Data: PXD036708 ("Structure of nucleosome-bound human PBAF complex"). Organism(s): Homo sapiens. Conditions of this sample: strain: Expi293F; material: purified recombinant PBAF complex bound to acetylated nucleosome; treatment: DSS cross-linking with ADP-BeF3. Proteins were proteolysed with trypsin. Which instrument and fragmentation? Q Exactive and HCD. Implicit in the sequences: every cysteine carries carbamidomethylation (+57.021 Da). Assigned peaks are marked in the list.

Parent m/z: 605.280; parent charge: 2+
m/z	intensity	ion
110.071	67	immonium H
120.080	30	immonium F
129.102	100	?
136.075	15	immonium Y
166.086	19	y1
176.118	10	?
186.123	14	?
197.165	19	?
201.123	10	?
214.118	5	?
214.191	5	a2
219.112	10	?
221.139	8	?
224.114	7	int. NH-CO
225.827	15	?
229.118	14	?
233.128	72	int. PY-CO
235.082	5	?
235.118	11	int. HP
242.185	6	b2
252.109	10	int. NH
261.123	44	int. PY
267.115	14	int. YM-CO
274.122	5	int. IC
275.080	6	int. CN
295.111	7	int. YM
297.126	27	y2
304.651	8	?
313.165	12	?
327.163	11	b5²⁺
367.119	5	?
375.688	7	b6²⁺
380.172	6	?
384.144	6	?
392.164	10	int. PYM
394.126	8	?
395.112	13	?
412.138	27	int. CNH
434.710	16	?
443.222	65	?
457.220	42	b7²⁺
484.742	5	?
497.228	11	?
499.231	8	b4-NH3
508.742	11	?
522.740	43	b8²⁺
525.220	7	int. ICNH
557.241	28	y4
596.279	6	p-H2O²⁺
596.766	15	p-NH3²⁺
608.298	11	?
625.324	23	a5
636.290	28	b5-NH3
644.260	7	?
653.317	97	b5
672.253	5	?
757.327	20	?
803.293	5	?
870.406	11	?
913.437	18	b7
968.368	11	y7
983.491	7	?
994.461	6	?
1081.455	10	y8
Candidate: KICNHPYMF
How sure: 0.99
Molecular formula: C55H80N14O13S2
Cleavages seen: 6 of 8
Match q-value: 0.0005
Measured neutral mass: 1208.545 Da
Cleavage: one end was not made by the enzyme
Order not shown by the fragments: C3-H5